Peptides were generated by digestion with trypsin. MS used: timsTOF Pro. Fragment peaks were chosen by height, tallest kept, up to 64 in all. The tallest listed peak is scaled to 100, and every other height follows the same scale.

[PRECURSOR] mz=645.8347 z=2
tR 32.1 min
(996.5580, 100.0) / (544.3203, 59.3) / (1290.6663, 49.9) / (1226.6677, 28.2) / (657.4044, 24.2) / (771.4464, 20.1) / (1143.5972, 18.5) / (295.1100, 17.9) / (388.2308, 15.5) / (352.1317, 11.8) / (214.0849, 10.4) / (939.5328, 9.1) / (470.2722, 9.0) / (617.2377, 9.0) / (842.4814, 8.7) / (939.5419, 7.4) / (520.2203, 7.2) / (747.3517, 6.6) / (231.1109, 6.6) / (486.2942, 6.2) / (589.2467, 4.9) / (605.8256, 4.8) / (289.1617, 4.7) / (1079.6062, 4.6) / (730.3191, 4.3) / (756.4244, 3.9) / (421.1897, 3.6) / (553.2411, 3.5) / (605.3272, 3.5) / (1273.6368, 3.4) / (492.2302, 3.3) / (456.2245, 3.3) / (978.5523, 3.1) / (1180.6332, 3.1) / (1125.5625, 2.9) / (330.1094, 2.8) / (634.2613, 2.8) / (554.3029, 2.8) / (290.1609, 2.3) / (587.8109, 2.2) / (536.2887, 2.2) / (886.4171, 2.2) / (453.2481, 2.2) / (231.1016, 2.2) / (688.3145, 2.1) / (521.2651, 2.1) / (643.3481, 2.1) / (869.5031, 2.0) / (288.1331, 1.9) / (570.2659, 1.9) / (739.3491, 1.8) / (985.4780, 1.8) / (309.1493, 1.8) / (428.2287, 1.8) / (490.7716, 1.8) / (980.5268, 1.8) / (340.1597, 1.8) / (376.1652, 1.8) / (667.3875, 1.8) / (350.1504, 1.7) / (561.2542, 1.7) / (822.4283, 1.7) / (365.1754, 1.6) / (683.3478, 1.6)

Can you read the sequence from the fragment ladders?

The precursor m/z of 645.8347 at charge 2+ translates to a neutral mass of 1289.655 Da.

y series from the C-terminal end, starting value H2O + H+ (19.018):
y2 289.1617: +270.1439 = tentatively N + R, order unknown
y3 388.2308: +99.0691 = V
y ion 544.3203: +156.0895 = tentatively R, or G + V, order unknown
y ion 657.4044: +113.0841 = L/I
y ion 771.4464: +114.0420 = N
y ion 842.4814: +71.0350 = A
y ion 939.5328: +97.0514 = P
y ion 996.5580: +57.0252 = G
y ion 1143.5972: +147.0392 = M(+15.99)
Remainder from the last y ion to MH+: 147.06 = F

b-ion ladder, read starting at the N-terminus, from a single proton (1.007):
b2 295.1100: +294.1027 = tentatively F + M(+15.99), or M + Y, order unknown
b3 352.1317: +57.0217 = G
b5 520.2203: +168.0886 = tentatively A + P, order unknown
b6 634.2613: +114.0410 = N
b7 747.3517: +113.0904 = L/I

The steps fix FM(ox)GPANL<gap 156.0895>V<gap 270.1439>, where a mass stands for residues that they leave open. Each L may be isoleucine.

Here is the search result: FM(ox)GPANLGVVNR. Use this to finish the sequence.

Gap 156.0895 -> GV (156.090)
Gap 270.1439 -> NR (270.144)
Calculated mass 1289.655 Da; observed 1289.655 Da.

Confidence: almost certain, 99%
Fragment ions: y2 at 289.1617; y3 at 388.2308; y5 at 544.3203; y6 at 657.4044; y7 at 771.4464; y8 at 842.4814; y9 at 939.5328; y9(2+) at 470.2722; y10 at 996.5580; y11 at 1143.5972; b2 at 295.1100; b3 at 352.1317; b5 at 520.2203; b6 at 634.2613; b7 at 747.3517; b2-CH4SO at 231.1109; b3-CH4SO at 288.1331; b5-CH4SO at 456.2245; b6-CH4SO at 570.2659; b6-NH3 at 617.2377; b7-CH4SO at 683.3478; b7-NH3 at 730.3191; b9-NH3 at 886.4171; b10-NH3 at 985.4780; a5 at 492.2302; precursor at 1290.6663; internal-GPAN at 340.1597; internal-PANLG at 453.2481